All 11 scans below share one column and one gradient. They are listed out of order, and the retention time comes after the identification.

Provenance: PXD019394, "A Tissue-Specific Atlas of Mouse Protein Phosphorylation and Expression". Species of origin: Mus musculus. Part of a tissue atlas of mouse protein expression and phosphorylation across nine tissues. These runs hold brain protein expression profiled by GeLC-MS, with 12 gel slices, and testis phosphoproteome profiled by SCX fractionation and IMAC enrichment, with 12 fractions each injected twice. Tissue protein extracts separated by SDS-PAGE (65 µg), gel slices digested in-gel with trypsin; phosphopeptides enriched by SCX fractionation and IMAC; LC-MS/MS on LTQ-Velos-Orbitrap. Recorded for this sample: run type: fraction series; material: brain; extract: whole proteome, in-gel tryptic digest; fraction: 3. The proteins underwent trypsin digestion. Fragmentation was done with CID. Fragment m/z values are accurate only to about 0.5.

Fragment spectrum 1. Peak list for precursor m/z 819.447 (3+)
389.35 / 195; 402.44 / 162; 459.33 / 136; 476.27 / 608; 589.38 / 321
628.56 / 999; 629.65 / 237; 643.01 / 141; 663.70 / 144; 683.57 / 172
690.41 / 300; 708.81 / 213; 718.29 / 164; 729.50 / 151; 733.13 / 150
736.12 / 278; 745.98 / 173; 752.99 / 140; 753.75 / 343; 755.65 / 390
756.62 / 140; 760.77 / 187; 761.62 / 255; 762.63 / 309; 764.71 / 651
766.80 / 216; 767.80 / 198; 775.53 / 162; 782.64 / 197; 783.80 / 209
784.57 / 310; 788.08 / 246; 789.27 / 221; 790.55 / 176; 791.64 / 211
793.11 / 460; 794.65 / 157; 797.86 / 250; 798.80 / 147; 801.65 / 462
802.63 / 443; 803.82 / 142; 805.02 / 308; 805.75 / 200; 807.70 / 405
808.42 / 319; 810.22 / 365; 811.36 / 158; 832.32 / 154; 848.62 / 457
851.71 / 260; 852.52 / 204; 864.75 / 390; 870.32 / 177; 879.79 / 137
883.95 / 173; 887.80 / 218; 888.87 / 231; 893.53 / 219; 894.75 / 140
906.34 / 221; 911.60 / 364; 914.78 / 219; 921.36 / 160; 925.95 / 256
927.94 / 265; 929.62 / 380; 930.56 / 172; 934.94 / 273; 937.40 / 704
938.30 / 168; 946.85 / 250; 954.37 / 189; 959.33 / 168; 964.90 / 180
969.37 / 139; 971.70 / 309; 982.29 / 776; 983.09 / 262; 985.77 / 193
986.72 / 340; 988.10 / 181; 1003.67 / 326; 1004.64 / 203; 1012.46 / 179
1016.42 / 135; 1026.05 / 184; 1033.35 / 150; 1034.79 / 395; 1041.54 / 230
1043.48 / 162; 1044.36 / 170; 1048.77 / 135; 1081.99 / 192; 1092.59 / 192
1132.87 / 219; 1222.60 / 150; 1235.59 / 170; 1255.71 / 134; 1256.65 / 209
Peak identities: y3 +TIR 389.35, y4 +S 476.27, y5 +I 589.38, y6 +T 690.41, y7 +A 761.62, y10 +GNA 1003.67, y14++ 736.12, y15++ +G 764.71, y17++ +TV 864.75, y19++ +IT 971.70, b6 628.56, b7 +T 729.50, b9 +TV 929.62, b10 +G 986.72, b13++ +PEL 663.70, b17++ 848.62, b21++ 1034.79, b9-H2O 911.60, b20-H2O++ 982.29, b6 13C 629.65, b9 13C 930.56, y10 13C 1004.64
Putative peptide: C(cam)LGAIITTVGPELQGNAATISTIR (prob. 99%)
tR = 72.8 min

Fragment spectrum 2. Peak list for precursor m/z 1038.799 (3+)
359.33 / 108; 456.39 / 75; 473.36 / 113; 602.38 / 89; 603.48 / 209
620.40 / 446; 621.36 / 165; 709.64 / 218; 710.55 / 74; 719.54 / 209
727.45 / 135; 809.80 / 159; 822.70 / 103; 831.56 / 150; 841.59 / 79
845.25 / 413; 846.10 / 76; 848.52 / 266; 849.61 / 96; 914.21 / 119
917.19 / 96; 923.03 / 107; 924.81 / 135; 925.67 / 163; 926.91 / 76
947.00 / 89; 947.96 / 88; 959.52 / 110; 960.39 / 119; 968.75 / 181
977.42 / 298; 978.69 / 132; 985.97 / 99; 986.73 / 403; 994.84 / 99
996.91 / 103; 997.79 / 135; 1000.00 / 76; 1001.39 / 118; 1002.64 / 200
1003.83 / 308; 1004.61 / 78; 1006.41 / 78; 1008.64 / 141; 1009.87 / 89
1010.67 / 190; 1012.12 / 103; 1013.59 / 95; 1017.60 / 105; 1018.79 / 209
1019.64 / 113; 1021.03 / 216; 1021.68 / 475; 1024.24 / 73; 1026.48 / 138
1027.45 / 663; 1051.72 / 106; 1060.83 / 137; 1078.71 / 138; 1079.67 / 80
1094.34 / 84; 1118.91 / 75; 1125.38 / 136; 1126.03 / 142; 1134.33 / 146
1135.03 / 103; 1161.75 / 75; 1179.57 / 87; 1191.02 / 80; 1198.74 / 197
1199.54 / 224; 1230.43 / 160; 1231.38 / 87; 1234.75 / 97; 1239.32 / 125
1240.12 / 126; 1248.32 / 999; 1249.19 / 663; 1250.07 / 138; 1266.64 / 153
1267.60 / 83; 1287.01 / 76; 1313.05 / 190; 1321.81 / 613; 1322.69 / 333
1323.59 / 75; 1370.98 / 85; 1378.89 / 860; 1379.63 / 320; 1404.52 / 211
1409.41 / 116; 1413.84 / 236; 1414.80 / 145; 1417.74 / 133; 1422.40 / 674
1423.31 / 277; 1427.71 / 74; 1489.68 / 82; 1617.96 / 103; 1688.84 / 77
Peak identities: y3 +SPR 359.33, y4 +N 473.36, y5 +F 620.40, y6 +V 719.54, y7 +E 848.52, y8 +E 977.42, y9 +T 1078.71, y10 +T 1179.57, y11 +S 1266.64, y18++ 1013.59, b12 1417.74, b12++ 709.64, b14 +AE 1617.96, b14++ 809.80, b15 +A 1688.84, b15++ 845.25, b17++ +C(cam)S 968.75, b20++ +TTE 1134.33, b21++ +E 1198.74, b22++ +V 1248.32, b23++ +F 1321.81, b24++ +N 1378.89, b25++ +S 1422.40, y4-NH3 456.39, y5-H2O 602.38, y7-NH3 831.56, y10-H2O 1161.75, b22-H2O++ 1239.32, y8-H2O or b17-H2O++ 959.52, y5 13C 621.36, y9 13C 1079.67, y11 13C 1267.60
Putative peptide: NIIEATHM(ox)YDNVAEAC(cam)STTEEVFNSPR (prob. 99%)
tR = 60.1 min

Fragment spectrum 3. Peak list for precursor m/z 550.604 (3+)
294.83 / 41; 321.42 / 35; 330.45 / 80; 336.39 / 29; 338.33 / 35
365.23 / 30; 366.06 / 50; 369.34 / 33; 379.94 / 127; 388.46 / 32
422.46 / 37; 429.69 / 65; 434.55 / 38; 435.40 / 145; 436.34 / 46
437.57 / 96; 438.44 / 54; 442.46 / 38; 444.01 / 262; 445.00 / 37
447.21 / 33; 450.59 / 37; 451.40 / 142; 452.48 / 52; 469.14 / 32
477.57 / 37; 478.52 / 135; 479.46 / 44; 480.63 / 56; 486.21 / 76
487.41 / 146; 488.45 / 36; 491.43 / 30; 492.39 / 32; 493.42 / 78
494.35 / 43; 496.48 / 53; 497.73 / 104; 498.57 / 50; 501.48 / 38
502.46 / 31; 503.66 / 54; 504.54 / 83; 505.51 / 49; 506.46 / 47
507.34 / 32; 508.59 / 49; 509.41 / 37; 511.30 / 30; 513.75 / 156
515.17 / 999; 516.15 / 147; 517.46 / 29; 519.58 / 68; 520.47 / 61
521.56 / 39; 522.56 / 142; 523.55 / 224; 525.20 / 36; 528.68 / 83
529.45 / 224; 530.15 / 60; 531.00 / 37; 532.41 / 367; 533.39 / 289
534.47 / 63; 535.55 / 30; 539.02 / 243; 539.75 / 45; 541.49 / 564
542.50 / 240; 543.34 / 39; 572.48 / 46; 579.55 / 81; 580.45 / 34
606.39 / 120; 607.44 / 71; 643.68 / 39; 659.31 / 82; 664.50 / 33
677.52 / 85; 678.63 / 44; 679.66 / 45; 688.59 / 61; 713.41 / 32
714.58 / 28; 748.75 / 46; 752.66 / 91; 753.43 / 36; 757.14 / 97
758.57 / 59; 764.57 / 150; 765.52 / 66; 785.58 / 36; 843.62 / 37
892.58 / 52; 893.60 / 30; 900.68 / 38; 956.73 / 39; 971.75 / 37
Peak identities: y3 +AM(ox)K 365.23, y4 +Q 493.42, y5 +L 606.39, y6 +A 677.52, y7 +S 764.57, y8 +Q 892.58, y14++ 757.14, b6 659.31, b6++ 330.45, b7 +V 758.57, b7++ 379.94, b8++ +Q 444.01, b11++ +SAL 579.55, b14++ +QAM(ox) 752.66, b9-H2O++ 478.52, b4 or b9++ 487.41, y6 13C 678.63, y7 13C 765.52, y8 13C 893.60
Putative peptide: HPDHTAVQSALQAM(ox)K (prob. 99%)
tR = 27.2 min

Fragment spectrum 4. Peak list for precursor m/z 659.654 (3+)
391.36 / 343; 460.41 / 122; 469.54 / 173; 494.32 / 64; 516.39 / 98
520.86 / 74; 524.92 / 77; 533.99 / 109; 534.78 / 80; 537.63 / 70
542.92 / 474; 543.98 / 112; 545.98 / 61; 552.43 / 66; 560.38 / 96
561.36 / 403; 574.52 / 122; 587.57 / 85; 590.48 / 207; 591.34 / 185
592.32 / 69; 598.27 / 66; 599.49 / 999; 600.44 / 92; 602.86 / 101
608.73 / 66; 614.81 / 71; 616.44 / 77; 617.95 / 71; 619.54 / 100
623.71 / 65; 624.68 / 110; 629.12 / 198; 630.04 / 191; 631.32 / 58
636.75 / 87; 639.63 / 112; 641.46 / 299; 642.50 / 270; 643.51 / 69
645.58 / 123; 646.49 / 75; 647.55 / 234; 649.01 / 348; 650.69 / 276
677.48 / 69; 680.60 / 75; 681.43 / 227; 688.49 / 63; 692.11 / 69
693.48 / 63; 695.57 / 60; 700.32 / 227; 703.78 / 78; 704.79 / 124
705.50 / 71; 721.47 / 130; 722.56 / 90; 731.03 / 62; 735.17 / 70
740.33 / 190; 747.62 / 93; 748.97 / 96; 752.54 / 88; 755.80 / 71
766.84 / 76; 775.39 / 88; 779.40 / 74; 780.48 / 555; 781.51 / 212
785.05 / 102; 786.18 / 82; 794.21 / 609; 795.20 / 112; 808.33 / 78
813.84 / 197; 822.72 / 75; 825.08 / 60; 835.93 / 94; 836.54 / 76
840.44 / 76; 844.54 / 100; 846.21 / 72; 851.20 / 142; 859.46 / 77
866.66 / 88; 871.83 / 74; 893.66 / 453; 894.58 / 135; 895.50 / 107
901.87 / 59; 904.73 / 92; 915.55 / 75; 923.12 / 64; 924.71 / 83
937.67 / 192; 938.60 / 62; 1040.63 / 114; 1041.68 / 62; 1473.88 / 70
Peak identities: y3 +TDR 391.36, y5 +GI 561.36, y6 +C(cam) 721.47, y8 +DT 937.67, y8++ 469.54, y9++ +F 542.92, y10++ +L 599.49, y11++ +V 649.01, y13++ +AE 748.97, b5 552.43, b6 +E 681.43, b7 +V 780.48, b8 +L 893.66, b9 +F 1040.63, b9++ 520.86, b11++ +DT 629.12, b13 +C(cam)G 1473.88, b14++ +I 794.21, b15++ +T 844.54, b14-H2O++ 785.05, a7 752.54, b7 13C 781.51, b8 13C 894.58, y8 13C 938.60, b9 13C 1041.68
Putative peptide: LGYFAEVLFDTC(cam)GITDR (prob. 99%)
tR = 80.6 min

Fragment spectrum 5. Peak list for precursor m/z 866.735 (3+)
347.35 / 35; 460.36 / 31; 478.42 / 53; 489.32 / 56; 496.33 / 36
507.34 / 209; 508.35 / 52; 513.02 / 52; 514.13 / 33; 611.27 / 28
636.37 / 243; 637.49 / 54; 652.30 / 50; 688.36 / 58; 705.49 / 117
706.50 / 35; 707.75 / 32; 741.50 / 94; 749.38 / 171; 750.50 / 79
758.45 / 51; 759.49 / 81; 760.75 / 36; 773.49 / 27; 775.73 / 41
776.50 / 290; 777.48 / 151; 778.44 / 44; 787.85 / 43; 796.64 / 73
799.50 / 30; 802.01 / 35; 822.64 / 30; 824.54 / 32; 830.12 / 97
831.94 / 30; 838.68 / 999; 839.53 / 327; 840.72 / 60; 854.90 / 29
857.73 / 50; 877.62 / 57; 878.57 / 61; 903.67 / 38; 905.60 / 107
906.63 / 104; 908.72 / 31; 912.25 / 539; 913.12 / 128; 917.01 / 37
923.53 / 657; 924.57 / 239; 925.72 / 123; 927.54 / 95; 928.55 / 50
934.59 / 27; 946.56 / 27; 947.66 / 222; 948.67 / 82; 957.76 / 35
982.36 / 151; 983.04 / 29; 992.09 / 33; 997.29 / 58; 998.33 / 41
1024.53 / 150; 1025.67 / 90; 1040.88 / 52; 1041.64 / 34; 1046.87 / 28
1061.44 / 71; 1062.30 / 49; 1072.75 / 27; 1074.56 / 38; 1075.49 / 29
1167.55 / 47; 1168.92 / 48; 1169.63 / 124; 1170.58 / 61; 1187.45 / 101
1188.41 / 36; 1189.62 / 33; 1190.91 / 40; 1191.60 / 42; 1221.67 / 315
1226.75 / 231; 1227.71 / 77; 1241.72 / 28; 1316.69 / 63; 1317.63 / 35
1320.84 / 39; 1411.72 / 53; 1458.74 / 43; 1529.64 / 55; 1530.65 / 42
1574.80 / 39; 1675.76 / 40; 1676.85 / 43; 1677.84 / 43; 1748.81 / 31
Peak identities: y3 +EAK 347.35, y4 +C(cam) 507.34, y5 +E 636.37, y6 +I 749.38, y7 +Q 877.62, y8 +F 1024.53, y9 +Y 1187.45, y10 +E 1316.69, y13 +PFD 1675.76, y13++ 838.68, y14++ +F 912.25, y15++ +A 947.66, b4 478.42, b6 +QV 705.49, b7 +A 776.50, b8 +F 923.53, b12 1411.72, b13 +Y 1574.80, b16++ +FQI 982.36, y4-H2O 489.32, y9-H2O 1169.63, b4-H2O 460.36, b6-NH3 688.36, b7-H2O 758.45, b7-NH3 759.49, b8-H2O 905.60, b20++ or y20-H2O++ 1226.75, y4 13C 508.35, y5 13C 637.49, y6 13C 750.50, b7 13C 777.48, b8 13C 924.57, y8 13C 1025.67, y9 13C 1188.41, y10 13C 1317.63, y13 13C 1676.85
Putative peptide: QSYVQVAFPFDEYFQIEC(cam)EAK (prob. 99%)
tR = 82.8 min

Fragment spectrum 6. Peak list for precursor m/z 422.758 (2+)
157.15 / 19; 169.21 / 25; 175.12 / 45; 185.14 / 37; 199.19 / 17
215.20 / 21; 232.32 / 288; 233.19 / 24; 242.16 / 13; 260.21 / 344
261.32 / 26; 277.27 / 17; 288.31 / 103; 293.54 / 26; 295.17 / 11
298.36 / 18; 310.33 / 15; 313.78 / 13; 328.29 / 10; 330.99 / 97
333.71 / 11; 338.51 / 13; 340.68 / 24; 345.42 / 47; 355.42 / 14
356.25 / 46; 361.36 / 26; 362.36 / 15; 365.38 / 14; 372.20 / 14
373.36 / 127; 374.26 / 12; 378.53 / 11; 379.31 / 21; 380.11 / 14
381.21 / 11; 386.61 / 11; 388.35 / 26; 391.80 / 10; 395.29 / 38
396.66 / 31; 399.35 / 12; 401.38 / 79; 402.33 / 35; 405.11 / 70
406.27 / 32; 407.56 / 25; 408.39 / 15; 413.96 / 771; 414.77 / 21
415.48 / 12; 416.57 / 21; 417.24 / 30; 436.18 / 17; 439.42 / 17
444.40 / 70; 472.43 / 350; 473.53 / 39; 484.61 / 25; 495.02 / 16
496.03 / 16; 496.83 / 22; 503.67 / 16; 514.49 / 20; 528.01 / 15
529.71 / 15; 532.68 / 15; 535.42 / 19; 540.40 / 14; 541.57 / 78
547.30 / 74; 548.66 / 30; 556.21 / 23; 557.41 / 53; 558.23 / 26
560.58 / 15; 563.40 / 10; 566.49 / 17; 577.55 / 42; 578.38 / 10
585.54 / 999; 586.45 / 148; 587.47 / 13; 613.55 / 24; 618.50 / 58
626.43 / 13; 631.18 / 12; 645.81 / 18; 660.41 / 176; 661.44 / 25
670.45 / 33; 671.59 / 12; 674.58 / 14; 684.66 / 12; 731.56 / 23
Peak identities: y1 +R 175.12, y2 +I 288.31, y3 +I 401.38, y4 +A 472.43, y5 +I 585.54, b2 +C(cam)V 260.21, b3 +I 373.36, b4 +A 444.40, b5 +I 557.41, b6 +I 670.45, a2 232.32, precursor-H2O++ 413.96, b3 13C 374.26, y4 13C 473.53, b5 13C 558.23, y5 13C 586.45, b6 13C 671.59
Putative peptide: C(cam)VIAIIR (prob. 99%)
tR = 46.4 min

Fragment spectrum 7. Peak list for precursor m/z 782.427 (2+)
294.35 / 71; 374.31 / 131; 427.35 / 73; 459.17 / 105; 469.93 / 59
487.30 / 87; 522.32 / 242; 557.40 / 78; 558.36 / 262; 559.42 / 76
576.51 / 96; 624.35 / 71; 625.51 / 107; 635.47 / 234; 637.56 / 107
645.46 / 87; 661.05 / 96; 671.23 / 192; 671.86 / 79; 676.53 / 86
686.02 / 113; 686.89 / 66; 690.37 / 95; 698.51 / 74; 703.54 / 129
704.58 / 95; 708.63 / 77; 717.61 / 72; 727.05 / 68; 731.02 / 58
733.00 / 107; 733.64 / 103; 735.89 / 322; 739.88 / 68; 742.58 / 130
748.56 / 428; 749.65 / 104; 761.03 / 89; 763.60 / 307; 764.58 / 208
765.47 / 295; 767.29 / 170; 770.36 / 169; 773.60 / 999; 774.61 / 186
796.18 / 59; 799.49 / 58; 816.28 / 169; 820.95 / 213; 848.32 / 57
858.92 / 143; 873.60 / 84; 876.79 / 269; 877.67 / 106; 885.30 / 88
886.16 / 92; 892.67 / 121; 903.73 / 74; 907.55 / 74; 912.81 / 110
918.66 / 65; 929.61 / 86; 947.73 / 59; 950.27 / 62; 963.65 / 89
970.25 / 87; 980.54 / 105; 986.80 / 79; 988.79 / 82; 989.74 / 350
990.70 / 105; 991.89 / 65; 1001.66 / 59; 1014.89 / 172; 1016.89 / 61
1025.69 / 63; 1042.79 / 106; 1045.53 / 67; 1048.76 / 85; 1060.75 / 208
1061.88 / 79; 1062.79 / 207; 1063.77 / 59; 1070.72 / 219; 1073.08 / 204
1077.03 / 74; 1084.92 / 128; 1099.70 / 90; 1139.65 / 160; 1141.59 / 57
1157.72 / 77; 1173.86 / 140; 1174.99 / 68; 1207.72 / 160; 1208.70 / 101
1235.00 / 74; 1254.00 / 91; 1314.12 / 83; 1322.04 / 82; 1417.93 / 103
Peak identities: y2 +FK 294.35, y4 +DL 522.32, y5 +I 635.47, y6 +I 748.56, y8 +LQ 989.74, y9 +A 1060.75, y10 +L 1173.86, y11++ +M(ox) 661.05, b8 929.61, b10 +ID 1157.72, b4-NH3 487.30, b5-H2O 557.40, b5-NH3 558.36, b7-NH3 799.49, b9-NH3 1025.69, b10-H2O 1139.65, b9 or y9-H2O 1042.79, b12 or y12-H2O 1417.93, precursor-H2O++ 773.60, b5-NH3 13C 559.42, y6 13C 749.65, y8 13C 990.70, y9 13C 1061.88, y10 13C 1174.99
Putative peptide: QDM(ox)LALQIIDLFK (prob. 99%)
tR = 87.8 min

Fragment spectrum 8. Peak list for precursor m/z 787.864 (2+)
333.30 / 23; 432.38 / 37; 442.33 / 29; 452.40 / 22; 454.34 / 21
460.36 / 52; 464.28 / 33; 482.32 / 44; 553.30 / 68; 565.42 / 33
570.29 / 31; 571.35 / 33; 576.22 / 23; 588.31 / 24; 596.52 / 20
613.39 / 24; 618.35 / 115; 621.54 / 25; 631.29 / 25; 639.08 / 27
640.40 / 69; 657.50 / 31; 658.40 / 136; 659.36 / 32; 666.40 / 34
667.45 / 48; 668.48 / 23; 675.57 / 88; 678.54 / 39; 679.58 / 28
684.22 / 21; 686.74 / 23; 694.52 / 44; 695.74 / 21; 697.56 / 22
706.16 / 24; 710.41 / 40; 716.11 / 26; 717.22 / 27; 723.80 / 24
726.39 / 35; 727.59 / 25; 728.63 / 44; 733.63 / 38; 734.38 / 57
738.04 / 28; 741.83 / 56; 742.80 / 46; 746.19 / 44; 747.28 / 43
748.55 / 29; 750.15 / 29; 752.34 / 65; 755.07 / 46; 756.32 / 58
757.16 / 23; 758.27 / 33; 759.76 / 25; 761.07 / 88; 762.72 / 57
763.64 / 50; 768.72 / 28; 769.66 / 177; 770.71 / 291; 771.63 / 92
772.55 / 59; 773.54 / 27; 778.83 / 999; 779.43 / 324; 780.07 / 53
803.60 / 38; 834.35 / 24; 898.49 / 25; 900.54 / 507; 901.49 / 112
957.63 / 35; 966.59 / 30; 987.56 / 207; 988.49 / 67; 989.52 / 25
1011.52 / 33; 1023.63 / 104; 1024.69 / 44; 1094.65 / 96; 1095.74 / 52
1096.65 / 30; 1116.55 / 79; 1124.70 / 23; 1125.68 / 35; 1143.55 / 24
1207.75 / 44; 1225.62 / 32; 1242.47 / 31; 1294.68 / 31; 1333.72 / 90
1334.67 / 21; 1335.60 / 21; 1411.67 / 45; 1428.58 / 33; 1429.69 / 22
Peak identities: y2 +WK 333.30, y3 +V 432.38, y5 +GE 618.35, y7 +GQ 803.60, y8 +P 900.54, y9 +S 987.56, y10 +E 1116.55, y12 +GC(cam) 1333.72, b5 588.31, b6 +S 675.57, b9 +PGQ 957.63, b11 +GE 1143.55, b12 +V 1242.47, b4-NH3 442.33, b5-H2O 570.29, b5-NH3 571.35, b6-NH3 658.40, b12-NH3 1225.62, b13-NH3 1411.67, precursor-H2O++ 778.83, b6-NH3 13C 659.36, y8 13C 901.49, y9 13C 988.49, y12 13C 1334.67
Putative peptide: QLGC(cam)ESPGQGEVWK (prob. 99%)
tR = 40.7 min

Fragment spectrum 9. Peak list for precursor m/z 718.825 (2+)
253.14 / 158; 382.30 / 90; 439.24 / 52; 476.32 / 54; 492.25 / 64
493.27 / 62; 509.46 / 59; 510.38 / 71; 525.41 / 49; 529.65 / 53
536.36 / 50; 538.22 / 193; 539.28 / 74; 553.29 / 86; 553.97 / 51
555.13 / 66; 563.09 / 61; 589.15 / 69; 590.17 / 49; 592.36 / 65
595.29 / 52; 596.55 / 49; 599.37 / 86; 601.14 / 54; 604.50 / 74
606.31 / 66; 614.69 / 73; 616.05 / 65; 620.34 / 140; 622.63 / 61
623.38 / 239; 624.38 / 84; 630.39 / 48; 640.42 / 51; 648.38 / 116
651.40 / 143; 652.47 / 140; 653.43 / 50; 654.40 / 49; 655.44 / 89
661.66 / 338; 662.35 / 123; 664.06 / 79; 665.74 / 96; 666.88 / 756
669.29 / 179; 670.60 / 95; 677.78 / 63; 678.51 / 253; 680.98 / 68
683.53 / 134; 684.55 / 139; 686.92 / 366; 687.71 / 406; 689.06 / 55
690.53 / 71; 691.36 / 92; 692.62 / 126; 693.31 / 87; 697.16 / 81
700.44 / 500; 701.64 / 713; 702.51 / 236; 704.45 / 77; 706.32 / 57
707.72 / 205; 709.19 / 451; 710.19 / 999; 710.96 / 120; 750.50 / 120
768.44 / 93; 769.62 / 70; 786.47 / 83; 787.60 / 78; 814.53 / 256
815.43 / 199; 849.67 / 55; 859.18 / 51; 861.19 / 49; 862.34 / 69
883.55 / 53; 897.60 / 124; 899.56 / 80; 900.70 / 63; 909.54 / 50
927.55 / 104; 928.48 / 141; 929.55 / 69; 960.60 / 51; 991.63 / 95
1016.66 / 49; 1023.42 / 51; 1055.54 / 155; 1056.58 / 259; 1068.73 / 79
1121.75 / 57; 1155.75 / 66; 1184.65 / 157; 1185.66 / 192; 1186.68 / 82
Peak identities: y4 538.22, y5 +I 651.40, y6 +Y 814.53, y7 +L 927.55, y8 +Q 1055.54, y9 +E 1184.65, y10++ +H 661.66, b2 +DH 253.14, b3 +E 382.30, b4 +Q 510.38, b5 +L 623.38, b6 +Y 786.47, b7 +I 899.56, y7-H2O 909.54, b4-H2O 492.25, b5-NH3 606.31, b6-H2O 768.44, precursor-H2O++ 710.19, y4 13C 539.28, b5 13C 624.38
Putative peptide: DHEQLYIM(ox)SER (prob. 99%)
tR = 32.3 min

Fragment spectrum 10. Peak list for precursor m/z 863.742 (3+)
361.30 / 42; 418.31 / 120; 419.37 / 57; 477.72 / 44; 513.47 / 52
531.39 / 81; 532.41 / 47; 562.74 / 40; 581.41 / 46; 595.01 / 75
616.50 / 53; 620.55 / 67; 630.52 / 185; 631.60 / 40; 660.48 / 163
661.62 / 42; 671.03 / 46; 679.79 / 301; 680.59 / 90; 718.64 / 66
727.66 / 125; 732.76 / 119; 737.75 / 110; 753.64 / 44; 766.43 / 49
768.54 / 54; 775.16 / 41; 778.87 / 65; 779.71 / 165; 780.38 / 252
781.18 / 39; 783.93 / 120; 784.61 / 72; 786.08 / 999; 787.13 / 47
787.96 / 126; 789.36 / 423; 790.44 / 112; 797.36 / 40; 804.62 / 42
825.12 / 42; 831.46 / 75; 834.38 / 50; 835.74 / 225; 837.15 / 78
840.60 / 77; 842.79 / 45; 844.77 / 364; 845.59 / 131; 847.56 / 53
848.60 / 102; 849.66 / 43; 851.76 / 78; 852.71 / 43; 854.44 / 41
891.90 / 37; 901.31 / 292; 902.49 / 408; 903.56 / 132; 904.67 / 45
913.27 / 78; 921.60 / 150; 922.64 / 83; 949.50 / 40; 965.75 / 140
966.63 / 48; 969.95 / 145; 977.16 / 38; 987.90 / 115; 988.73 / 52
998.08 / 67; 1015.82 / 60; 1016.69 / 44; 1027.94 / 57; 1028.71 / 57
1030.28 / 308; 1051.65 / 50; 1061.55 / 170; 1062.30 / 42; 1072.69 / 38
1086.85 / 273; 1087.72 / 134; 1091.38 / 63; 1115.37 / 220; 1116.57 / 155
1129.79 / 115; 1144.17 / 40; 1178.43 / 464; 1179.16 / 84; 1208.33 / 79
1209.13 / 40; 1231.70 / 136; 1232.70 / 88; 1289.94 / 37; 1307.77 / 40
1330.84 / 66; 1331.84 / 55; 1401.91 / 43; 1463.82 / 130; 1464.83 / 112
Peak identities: y3 +GER 361.30, y4 +G 418.31, y5 +L 531.39, y6 +E 660.48, y7 +E 789.36, y8 +L 902.49, y10 +TL 1116.57, y11 +D 1231.70, y12 +V 1330.84, y18++ 987.90, y20++ +HF 1129.79, y21++ +P 1178.43, y21+++ 786.08, b11++ 630.52, b12++ +V 679.79, b14++ +DT 787.96, b15++ +L 844.77, b16++ +L 901.31, b17++ +E 965.75, b18++ +E 1030.28, b19++ +L 1086.85, b20++ +G 1115.37, b13++ or b20-H2O+++ 737.75, y6 13C 661.62, y7 13C 790.44, y8 13C 903.56, y11 13C 1232.70, y12 13C 1331.84
Putative peptide: AYPHFC(cam)AFGHAVDTLLEELGGER (prob. 99%)
tR = 84.3 min

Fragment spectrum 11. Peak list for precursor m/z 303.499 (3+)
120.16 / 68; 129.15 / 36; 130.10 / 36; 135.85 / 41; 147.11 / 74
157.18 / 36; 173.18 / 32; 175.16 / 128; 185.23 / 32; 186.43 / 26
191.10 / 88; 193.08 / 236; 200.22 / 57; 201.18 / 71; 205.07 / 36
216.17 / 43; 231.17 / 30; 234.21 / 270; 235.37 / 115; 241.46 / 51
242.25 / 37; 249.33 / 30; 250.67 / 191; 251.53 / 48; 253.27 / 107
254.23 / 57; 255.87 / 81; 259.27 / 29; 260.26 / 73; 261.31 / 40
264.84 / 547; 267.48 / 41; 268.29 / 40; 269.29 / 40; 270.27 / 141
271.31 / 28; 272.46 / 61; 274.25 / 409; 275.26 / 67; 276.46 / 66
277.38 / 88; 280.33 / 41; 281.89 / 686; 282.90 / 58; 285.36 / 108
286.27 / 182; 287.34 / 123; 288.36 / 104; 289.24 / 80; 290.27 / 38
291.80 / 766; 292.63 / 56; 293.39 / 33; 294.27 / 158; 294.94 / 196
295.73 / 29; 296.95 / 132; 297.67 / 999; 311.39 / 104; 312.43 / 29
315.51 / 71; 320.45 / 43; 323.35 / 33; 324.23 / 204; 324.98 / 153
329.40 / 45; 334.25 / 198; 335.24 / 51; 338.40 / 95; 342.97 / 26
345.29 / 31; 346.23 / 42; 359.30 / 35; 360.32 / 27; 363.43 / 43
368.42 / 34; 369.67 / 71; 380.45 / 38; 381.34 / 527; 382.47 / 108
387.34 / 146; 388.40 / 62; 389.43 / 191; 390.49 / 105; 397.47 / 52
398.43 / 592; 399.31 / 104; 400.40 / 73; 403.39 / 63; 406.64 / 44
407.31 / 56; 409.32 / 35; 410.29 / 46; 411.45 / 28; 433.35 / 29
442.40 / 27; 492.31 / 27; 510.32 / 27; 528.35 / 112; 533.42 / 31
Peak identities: y2 +SK 234.21, y3 +F 381.34, y6++ +REE 398.43, b2 +LR 270.27, b4 +EE 528.35, b4++ 264.84, b5++ +F 338.40, b2-NH3 253.27, y4++ or b4-H2O++ 255.87, precursor-H2O+++ 297.67, imm F 120.16, y3 13C 382.47
Putative peptide: LREEFSK (prob. 99%)
tR = 22.4 min